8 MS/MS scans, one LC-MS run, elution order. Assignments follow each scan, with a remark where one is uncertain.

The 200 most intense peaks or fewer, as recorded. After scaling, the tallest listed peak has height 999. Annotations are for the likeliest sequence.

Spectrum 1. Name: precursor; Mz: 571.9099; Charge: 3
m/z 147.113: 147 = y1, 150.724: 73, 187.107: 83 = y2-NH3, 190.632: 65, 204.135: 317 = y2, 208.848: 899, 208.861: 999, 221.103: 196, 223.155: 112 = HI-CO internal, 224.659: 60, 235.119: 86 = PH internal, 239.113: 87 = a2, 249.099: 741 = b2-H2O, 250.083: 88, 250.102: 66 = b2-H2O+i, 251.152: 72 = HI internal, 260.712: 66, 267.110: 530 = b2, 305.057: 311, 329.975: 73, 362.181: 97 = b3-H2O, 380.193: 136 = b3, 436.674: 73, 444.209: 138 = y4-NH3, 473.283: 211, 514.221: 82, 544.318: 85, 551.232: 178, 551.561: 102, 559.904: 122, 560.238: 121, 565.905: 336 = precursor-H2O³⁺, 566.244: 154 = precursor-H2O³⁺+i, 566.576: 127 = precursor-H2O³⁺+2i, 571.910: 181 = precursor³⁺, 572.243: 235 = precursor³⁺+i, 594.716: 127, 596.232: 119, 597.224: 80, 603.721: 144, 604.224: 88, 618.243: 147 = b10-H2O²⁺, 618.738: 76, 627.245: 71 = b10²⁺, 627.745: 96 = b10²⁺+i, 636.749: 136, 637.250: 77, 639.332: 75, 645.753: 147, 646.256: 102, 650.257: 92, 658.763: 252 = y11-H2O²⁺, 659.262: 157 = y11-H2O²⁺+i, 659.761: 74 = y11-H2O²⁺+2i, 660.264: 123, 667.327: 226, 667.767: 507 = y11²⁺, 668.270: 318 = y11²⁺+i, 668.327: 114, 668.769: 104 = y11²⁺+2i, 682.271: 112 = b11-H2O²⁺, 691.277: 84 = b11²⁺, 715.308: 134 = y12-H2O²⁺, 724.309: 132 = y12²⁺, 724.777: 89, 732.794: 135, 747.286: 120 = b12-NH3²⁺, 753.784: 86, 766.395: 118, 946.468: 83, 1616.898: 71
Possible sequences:
1) EHIPHTEQQDQEGK + a calcium ion in place of two protons (+37.947 Da) (site open) (prob. 0.40)
2) another sequence or form (prob. 0.60)
Measured neutral mass: 1712.708 Da

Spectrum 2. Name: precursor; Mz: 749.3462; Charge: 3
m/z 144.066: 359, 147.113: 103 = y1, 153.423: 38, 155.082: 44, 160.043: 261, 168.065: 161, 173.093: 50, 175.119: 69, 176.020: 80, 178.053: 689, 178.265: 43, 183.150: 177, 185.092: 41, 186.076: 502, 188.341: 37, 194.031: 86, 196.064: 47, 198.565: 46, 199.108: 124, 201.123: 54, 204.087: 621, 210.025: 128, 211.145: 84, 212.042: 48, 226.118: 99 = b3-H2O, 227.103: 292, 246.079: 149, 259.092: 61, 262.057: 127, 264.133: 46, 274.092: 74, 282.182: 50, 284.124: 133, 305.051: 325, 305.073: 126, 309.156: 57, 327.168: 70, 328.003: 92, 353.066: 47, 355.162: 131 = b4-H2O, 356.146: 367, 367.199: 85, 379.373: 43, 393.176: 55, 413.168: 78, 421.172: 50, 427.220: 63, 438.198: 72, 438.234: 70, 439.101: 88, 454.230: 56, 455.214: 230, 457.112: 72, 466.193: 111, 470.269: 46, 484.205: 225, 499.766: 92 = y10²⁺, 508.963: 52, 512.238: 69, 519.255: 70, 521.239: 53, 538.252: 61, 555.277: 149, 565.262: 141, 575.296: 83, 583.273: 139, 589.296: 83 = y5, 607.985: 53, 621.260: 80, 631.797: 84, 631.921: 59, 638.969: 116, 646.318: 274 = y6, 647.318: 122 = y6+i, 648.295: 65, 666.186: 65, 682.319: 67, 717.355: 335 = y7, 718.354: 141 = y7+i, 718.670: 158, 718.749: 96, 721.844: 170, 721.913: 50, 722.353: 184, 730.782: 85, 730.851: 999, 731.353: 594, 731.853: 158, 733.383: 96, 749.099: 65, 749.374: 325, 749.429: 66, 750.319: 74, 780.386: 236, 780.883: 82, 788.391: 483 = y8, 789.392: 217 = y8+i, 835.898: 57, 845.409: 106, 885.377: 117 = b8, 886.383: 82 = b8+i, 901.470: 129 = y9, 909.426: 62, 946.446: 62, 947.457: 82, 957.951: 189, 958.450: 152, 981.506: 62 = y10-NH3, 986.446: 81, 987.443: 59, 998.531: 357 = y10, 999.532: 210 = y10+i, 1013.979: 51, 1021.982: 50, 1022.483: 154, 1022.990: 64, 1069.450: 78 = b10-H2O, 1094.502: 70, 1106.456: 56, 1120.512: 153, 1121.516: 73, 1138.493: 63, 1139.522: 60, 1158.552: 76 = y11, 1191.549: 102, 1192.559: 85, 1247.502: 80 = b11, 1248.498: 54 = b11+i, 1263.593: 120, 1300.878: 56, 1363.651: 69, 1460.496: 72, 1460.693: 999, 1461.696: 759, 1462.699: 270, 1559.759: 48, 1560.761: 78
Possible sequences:
1) VSGEHM[Oxidation]DLTTC[Carbamidomethyl]PLAAGGQQEK via the M+1 peak (prob. 0.85)
2) another sequence or form (prob. 0.15)
Share of listed intensity explained: 17% | Bonds covered: 9 of 20 | Protein match: Cystatin E/M (Cst6, Q9D1B1) | Position in protein: 103-123 | Taxon: Mus musculus | Measured neutral mass: 2245.017 Da (M+1 peak)

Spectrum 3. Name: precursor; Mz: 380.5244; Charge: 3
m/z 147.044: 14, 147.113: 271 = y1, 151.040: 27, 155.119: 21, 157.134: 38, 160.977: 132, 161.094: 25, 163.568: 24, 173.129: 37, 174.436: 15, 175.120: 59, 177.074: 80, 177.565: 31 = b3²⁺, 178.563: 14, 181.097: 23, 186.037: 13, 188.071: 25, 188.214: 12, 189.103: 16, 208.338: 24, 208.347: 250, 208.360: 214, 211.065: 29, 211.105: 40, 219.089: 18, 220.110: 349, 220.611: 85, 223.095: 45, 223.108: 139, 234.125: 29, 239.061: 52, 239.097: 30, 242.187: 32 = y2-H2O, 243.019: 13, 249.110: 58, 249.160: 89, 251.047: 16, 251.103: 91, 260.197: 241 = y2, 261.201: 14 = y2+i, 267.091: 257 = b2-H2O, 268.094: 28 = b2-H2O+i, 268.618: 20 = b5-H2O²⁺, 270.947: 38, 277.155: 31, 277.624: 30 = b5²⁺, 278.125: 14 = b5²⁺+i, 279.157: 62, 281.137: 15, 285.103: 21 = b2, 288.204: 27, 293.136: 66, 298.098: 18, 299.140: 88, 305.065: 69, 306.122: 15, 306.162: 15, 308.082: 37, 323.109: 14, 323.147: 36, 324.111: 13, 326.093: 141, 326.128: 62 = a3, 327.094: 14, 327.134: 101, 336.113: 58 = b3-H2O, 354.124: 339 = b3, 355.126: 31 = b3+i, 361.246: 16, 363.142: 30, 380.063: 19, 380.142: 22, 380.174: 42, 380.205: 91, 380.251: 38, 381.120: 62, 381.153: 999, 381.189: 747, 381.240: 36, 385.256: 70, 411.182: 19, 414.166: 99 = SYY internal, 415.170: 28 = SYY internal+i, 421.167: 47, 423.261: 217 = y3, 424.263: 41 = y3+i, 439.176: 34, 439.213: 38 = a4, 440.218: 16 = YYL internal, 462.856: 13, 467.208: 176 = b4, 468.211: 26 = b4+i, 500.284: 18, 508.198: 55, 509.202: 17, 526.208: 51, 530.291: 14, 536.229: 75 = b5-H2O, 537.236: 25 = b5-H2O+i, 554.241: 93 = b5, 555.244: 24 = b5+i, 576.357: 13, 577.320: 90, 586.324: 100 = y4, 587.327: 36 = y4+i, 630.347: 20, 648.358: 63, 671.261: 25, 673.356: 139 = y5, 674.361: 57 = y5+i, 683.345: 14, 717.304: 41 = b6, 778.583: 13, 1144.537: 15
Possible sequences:
1) M[Oxidation]HS[Dehydrated]LSYYLK (prob. 0.85)
2) another sequence or form (prob. 0.15)
Error: +2.9 ppm | Share of listed intensity explained: 32% | Bonds covered: 7 of 8 | Protein match: SPARC-like protein 1 (Sparcl1, P70663) | Position in protein: 362-370 | Taxon: Mus musculus | Measured neutral mass: 1138.551 Da

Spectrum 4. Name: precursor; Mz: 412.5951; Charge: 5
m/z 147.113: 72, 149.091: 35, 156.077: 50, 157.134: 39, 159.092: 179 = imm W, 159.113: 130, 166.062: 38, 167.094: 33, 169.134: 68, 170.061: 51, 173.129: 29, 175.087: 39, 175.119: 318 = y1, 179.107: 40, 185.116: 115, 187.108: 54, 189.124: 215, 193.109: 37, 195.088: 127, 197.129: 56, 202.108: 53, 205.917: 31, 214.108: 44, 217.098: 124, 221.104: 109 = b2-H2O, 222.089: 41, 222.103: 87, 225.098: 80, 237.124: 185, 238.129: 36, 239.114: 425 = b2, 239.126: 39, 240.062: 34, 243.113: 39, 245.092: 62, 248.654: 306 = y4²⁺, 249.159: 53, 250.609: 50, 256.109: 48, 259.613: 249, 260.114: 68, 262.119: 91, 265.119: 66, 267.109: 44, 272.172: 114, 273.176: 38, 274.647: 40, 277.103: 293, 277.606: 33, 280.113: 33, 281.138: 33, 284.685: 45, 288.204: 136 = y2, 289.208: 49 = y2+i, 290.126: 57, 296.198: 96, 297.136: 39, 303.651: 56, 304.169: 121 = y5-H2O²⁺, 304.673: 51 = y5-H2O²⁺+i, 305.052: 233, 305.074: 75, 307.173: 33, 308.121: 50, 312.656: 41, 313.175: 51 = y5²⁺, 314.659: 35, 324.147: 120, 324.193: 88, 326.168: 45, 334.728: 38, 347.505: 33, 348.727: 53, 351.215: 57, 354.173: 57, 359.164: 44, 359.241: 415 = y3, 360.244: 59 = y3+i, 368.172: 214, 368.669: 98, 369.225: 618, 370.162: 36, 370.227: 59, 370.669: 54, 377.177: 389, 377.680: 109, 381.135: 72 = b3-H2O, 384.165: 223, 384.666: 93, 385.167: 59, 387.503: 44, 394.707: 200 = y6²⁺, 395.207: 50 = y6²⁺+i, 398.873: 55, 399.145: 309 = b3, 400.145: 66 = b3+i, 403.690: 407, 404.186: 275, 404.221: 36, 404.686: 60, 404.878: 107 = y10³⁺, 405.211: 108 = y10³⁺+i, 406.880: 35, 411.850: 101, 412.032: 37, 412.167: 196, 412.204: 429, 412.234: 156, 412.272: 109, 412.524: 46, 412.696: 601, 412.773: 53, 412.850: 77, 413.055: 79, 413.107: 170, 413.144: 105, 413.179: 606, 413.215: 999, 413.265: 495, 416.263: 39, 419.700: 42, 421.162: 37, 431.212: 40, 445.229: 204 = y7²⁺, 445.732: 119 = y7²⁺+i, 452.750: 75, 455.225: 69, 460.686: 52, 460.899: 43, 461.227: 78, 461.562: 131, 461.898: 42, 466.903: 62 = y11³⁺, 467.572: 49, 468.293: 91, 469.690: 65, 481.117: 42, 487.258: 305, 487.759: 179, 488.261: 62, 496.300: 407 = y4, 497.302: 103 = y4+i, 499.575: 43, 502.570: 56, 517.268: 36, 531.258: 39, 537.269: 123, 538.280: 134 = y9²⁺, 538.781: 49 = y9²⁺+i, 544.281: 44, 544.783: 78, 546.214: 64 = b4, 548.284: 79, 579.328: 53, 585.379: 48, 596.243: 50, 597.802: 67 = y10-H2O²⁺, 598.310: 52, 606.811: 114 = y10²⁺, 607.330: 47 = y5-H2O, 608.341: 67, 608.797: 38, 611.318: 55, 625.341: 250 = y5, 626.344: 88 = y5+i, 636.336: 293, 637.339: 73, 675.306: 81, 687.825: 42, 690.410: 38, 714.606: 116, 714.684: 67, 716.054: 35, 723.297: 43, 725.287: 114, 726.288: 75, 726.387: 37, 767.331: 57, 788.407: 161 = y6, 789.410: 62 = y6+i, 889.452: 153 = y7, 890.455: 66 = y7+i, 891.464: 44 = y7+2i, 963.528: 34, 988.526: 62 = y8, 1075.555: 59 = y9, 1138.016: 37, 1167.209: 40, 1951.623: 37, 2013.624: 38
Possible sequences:
1) THC[Carbamidomethyl]FNWHSVTYEHALR via the M+1 peak (prob. 0.99)
Share of listed intensity explained: 26% | Bonds covered: 14 of 15 | Protein match: Legumain (Lgmn, O89017) | Position in protein: 390-405 | Taxon: Mus musculus | Measured neutral mass: 2057.939 Da (M+1 peak)

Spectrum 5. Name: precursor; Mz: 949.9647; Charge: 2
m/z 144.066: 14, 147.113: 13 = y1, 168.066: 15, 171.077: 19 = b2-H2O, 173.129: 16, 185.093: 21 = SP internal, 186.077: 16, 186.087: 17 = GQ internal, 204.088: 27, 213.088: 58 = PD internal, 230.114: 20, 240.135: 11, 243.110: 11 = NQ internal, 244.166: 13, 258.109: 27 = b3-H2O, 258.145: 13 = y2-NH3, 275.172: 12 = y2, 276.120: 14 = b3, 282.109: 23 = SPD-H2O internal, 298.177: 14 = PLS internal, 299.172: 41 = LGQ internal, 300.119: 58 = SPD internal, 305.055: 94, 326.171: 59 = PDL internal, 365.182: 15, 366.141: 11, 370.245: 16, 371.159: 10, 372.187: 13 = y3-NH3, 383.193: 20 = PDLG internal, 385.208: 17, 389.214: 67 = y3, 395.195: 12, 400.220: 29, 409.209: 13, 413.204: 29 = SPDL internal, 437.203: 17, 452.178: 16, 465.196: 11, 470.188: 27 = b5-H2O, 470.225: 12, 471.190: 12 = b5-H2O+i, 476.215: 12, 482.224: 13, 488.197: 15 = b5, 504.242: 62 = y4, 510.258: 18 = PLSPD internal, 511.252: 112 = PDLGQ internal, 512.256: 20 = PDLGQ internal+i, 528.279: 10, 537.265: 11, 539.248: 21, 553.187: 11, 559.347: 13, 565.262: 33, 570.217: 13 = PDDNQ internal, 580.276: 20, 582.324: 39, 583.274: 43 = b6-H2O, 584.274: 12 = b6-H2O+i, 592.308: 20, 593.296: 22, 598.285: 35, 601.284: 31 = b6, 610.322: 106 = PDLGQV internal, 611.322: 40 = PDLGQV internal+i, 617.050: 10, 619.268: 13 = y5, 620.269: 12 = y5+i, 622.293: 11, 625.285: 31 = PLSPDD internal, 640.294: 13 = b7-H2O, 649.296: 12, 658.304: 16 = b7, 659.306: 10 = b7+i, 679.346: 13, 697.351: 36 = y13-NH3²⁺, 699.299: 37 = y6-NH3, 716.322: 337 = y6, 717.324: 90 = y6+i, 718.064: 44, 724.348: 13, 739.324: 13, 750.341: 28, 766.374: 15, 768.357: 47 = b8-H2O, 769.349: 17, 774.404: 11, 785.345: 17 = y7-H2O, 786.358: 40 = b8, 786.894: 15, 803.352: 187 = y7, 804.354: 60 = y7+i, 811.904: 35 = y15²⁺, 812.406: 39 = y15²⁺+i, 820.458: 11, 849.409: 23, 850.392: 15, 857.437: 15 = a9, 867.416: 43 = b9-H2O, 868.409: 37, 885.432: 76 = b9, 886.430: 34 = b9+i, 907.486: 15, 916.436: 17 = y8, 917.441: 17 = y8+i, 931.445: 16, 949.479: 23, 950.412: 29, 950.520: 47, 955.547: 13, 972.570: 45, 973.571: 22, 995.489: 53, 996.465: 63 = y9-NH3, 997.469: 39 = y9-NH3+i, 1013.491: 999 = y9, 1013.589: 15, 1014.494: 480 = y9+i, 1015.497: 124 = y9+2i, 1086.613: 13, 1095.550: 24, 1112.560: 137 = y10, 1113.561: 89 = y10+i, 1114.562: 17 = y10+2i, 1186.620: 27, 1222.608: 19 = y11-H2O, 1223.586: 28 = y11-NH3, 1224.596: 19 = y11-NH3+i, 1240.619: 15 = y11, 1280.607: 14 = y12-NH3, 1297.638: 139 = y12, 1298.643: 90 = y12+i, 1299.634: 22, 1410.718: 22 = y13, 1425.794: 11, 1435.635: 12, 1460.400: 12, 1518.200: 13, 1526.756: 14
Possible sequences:
1) TSSPDLGQVPLSPDDNQK via the M+1 peak (prob. 0.99)
Share of listed intensity explained: 77% | Bonds covered: 14 of 17 | Protein match: Coagulation factor V (F5, O88783) | Position in protein: 1211-1228 | Taxon: Mus musculus | Measured neutral mass: 1897.915 Da (M+1 peak)

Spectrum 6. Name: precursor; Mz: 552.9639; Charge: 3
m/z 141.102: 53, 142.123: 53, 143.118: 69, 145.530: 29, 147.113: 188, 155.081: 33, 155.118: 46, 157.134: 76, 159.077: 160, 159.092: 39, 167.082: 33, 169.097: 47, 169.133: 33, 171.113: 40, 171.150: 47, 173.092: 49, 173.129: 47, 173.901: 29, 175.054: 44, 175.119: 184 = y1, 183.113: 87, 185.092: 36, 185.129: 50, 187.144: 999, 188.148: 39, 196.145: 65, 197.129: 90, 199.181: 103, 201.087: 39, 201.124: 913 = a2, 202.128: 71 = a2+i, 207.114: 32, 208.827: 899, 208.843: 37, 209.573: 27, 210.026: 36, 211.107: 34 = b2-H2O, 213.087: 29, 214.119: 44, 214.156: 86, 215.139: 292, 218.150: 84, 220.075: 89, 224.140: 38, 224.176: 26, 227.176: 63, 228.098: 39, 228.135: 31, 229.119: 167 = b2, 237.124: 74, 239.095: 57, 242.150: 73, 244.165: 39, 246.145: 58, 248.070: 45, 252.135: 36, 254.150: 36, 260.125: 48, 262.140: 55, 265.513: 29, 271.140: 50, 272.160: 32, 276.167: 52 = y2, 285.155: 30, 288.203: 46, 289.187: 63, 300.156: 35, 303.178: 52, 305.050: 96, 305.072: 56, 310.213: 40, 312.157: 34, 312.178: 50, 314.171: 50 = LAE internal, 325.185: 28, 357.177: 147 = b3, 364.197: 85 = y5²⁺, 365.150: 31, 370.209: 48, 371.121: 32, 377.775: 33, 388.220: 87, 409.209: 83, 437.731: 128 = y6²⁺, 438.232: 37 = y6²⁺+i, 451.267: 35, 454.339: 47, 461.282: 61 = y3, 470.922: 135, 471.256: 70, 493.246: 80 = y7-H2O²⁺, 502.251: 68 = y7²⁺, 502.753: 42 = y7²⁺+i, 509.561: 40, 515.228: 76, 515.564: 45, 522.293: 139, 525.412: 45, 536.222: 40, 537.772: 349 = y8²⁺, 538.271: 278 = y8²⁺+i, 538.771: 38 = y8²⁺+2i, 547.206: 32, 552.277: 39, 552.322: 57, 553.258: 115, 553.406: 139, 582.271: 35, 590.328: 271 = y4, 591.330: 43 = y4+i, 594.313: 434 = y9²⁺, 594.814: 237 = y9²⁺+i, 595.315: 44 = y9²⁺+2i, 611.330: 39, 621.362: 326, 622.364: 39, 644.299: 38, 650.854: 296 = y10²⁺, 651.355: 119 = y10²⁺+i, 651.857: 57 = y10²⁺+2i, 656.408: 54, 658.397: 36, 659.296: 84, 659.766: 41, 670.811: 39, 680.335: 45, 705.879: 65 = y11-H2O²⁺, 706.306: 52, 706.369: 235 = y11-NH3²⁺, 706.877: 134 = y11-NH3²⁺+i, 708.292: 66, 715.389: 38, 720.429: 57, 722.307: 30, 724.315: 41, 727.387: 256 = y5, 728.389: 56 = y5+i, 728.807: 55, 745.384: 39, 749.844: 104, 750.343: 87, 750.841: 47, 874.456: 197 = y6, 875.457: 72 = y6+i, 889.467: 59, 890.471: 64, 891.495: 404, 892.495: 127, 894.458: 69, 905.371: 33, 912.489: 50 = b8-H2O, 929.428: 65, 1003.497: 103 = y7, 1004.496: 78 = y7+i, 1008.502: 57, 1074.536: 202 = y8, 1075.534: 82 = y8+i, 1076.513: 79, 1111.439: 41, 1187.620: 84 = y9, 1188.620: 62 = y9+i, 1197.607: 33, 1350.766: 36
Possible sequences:
1) DLQILAEFHEK[Carbamidomethyl]TR (prob. 0.90)
Error: +4.1 ppm | Share of listed intensity explained: 39% | Bonds covered: 11 of 12 | Measured neutral mass: 1655.870 Da

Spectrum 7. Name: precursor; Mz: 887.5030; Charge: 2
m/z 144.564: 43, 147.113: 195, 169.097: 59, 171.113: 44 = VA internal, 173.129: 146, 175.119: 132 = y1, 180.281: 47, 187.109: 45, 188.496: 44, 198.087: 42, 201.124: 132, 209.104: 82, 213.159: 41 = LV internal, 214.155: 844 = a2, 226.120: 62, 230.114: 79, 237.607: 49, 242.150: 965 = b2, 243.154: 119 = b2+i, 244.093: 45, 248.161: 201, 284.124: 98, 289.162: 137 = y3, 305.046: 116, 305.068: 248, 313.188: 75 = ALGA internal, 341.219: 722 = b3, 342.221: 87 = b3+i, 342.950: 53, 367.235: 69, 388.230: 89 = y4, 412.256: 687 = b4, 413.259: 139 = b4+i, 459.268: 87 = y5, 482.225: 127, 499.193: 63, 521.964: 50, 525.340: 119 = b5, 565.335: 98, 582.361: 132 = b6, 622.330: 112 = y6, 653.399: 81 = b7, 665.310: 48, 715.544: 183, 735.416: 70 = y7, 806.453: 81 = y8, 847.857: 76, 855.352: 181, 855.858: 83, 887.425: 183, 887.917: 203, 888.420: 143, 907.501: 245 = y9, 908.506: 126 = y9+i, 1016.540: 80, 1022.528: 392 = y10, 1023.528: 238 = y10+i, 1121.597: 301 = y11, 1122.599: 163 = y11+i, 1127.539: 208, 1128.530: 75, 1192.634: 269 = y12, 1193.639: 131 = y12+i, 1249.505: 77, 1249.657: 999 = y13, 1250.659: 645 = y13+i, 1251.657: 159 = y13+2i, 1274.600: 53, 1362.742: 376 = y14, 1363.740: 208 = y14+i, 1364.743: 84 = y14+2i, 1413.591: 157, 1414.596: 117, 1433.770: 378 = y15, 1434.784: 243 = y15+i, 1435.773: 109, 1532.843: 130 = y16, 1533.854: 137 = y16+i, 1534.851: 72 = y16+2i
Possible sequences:
1) [Carbamidomethyl]-ALVALGAVDTALYAVGGR (prob. 0.70)
2) another sequence or form (prob. 0.30)
Measured neutral mass: 1772.991 Da

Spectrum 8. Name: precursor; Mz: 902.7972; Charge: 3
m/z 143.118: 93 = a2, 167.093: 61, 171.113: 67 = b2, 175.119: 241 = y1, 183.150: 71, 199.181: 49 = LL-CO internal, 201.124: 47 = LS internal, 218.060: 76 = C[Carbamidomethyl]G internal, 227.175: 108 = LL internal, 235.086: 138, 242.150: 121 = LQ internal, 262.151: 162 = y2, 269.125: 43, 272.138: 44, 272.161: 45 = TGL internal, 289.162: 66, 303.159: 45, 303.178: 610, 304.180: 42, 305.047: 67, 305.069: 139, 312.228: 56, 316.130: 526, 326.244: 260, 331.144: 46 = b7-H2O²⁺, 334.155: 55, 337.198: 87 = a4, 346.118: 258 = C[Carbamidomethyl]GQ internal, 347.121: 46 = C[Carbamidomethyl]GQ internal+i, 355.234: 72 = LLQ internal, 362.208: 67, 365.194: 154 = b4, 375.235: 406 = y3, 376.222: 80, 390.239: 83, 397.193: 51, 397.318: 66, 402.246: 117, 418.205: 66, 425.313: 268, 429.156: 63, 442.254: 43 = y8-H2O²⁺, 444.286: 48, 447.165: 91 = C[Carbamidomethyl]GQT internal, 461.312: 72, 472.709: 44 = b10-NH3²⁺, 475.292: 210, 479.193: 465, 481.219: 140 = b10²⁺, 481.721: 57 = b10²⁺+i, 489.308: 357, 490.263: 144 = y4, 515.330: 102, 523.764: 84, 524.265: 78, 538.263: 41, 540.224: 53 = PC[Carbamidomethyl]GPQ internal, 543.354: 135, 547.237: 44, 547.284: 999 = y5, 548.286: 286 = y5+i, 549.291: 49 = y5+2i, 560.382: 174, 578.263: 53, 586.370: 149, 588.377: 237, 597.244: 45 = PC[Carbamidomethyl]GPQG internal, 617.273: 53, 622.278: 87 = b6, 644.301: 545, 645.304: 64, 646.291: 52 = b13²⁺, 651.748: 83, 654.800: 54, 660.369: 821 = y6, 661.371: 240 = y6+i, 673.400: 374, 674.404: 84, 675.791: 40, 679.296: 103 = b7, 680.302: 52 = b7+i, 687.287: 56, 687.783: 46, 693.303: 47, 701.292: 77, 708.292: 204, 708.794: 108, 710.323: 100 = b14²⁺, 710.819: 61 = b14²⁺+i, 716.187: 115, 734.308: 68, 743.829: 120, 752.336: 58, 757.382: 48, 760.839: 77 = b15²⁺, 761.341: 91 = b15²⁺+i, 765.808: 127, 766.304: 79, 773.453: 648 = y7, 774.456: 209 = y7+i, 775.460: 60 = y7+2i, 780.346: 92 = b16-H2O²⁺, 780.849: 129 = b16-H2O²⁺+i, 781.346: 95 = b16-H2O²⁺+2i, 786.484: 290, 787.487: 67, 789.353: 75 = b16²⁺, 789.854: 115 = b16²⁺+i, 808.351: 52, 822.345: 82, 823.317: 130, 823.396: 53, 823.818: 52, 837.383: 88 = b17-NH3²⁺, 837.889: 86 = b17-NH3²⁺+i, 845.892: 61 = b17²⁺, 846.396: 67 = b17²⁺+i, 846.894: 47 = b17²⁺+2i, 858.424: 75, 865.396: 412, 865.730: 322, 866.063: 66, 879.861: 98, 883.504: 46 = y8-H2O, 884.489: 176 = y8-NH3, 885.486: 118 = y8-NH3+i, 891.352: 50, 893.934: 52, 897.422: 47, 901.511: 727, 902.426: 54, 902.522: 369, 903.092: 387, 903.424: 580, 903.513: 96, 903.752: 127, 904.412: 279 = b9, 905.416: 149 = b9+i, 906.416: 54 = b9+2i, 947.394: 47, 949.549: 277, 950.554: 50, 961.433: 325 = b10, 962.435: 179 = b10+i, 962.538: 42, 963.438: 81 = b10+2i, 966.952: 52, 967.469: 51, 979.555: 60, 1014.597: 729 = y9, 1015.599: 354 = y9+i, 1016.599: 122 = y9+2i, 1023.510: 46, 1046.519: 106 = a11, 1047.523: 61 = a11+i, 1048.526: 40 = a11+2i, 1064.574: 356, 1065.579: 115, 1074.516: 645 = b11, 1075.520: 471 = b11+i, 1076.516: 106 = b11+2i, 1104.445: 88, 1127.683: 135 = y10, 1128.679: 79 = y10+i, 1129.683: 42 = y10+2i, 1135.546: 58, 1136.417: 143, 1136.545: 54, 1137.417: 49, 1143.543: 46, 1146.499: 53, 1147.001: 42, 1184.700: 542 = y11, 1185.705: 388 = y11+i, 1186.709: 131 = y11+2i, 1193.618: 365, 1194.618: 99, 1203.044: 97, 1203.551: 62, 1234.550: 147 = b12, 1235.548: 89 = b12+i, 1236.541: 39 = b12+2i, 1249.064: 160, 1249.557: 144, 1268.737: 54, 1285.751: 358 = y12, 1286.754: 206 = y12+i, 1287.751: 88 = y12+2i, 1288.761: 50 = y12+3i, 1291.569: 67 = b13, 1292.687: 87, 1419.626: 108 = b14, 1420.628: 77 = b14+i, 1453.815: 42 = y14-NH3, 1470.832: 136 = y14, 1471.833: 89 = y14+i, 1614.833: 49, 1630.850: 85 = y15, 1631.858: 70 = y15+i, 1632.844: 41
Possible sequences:
1) AVGHPC[Carbamidomethyl]GPQGIC[Carbamidomethyl]GQTGLLQLLGDLSR via the M+2 peak (prob. 0.99)
Share of listed intensity explained: 50% | Bonds covered: 20 of 25 | Protein match: Pro-thyrotropin-releasing hormone (Trh, Q62361) | Position in protein: 209-234 | Taxon: Mus musculus | Measured neutral mass: 2705.370 Da (M+2 peak)

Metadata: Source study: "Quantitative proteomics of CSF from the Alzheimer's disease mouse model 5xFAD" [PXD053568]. Biological source: Mus musculus. 5 µL CSF digested with LysC/trypsin in ammonium bicarbonate with deoxycholate, reduced and alkylated, STAGE-tip C18 desalting; EASY-nLC 1000, 120 min gradient, Q Exactive HF, DDA and DIA; label-free quantification. The sample: material: cerebrospinal fluid. Proteolysis: trypsin. Instrument and fragmentation method: Q Exactive HF, HCD.